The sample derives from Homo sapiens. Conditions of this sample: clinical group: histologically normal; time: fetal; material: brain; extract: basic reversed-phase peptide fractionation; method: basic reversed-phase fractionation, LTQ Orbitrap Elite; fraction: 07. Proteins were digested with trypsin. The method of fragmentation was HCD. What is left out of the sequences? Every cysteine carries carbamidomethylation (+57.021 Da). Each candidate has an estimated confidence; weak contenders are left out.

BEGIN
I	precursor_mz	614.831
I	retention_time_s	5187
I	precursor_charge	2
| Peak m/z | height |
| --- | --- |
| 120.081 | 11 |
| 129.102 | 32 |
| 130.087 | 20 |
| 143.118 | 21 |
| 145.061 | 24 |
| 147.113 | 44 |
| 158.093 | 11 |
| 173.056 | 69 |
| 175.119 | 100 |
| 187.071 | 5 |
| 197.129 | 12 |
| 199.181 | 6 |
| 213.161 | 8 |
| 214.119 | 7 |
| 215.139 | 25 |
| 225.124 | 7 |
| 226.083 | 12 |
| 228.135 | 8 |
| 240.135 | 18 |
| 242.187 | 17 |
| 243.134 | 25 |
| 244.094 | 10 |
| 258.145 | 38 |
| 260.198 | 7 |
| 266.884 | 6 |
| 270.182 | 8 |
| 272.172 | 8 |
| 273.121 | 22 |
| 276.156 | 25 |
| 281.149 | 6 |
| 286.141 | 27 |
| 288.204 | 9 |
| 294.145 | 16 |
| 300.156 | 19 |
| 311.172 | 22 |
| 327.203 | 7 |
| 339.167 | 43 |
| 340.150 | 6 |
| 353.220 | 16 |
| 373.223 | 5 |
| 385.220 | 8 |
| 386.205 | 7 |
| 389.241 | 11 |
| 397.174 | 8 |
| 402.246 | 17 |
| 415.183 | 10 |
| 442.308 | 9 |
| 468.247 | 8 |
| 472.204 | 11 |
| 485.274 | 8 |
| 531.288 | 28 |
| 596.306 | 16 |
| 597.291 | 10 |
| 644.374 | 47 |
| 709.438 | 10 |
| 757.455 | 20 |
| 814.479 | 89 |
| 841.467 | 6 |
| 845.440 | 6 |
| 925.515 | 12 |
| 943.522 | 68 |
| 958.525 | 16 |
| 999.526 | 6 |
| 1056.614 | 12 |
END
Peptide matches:
1. (+43.01)-EIEGLLENIR: confident
Modified residues: carbamylation on the N-terminus; Theoretical neutral mass: 1227.6459 Da; Source protein: Kinesin-like protein KIF3A (KIF3A, Q9Y496); Position in protein: 570-579; Measured neutral mass: 1227.647 Da; Order taken from the database: none
Peak annotations: y1+ = 175.119, y2+ = 288.204, y3+ = 402.246, y4+ = 531.288, y5+ = 644.374, y6+ = 757.455, y7+ = 814.479, y8+ = 943.522, y9+ = 1056.614, b1+ = 173.056, b2+ = 286.141, b3+ = 415.183, b4+ = 472.204, y1-NH3+ = 158.093, y3-NH3+ = 385.220, y8-H2O+ = 925.515, b3-H2O+ = 397.174, a1+ = 145.061, a2+ = 258.145, internal EG = 187.071, internal IE-CO = 215.139, internal IE-H2O = 225.124, internal EN-H2O = 226.083, internal NI = 228.135, internal IE = 243.134, internal EN = 244.094, internal IEG = 300.156